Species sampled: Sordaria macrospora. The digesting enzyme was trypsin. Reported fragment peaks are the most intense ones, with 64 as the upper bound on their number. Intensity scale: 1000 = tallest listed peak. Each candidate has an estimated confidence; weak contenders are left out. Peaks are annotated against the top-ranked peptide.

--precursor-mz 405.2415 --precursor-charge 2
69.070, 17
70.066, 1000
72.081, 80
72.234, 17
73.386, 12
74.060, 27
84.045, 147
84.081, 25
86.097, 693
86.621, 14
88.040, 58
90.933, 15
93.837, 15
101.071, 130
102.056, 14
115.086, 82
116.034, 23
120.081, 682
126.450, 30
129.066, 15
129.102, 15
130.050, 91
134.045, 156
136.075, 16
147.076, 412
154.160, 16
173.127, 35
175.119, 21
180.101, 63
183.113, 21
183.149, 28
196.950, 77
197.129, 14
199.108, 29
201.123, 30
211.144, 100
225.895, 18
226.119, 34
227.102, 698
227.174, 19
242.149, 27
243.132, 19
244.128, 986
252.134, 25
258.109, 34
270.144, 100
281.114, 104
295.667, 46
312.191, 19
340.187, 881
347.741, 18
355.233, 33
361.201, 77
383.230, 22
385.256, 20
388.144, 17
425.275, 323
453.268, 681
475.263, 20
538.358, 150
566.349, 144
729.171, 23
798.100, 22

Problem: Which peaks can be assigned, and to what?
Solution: 147.076 y1 +Q, 244.128 y2 +P, 211.144 b2 +IP, 340.187 b3 +E, 453.268 b4 +I, 566.349 b5 +I, 129.066 y1-H2O, 130.050 y1-NH3, 226.119 y2-H2O, 227.102 y2-NH3, 183.149 a2, 312.191 a3, 425.275 a4, 538.358 a5, 227.174 int II, 243.132 int EI, 70.066 imm(P), 84.045 imm(E-H2O), 86.097 imm(L/I), 101.071 imm(Q), 102.056 imm(E)

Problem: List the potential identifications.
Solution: IPEIIPQ
Certainty: probable, 95%

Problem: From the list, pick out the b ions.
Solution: b2, b3, b4 and b5.

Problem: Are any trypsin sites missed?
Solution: No site was missed.

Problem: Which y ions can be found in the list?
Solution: y1 and y2.

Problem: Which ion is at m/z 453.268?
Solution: Identity of m/z 453.268: b4 - the first 4 residues (IPEI), charge 1+.